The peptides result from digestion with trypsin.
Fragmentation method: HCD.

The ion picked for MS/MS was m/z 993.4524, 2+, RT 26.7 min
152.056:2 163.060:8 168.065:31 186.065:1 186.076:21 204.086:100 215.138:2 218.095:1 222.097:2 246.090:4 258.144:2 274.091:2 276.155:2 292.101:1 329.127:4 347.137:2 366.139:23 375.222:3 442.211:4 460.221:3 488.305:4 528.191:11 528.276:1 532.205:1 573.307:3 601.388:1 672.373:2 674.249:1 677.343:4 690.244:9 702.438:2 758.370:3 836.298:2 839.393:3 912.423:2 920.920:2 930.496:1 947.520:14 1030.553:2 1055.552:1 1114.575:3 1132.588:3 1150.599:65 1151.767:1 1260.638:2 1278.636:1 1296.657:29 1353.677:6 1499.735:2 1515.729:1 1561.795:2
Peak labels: 276.16 [y2]; 375.22 [y3]; 488.31 [y4]; 601.39 [y5]; 702.44 [y6]; 246.09 [b2]; 347.14 [b3]; 460.22 [b4]; 573.31 [b5]; 672.37 [b6]; 258.14 [y2-18]; 329.13 [b3-18]; 442.21 [b4-18]; 218.10 [a2]; 168.07 [oxonium HexNAc-2H2O]; 186.08 [oxonium HexNAc-H2O]; 204.09 [oxonium HexNAc]; 366.14 [oxonium HexHexNAc]; 528.19 [oxonium Hex2HexNAc]; 677.34 [Y2^2]; 758.37 [Y3^2]; 839.39 [Y4^2]; 947.52 [Y0]; 1150.60 [Y1]; 1296.66 [Y1+Fuc]; 1353.68 [Y2]; 1499.74 [Y2+Fuc]; 1515.73 [Y3]; 215.14 [TL internal]
Sequence: NMTLLVEK, glycosylated (about 1038 Da of glycan, composition uncertain)
Reliability: fairly confident
Also possible: n/a
Precursor neutral mass: 1984.890 Da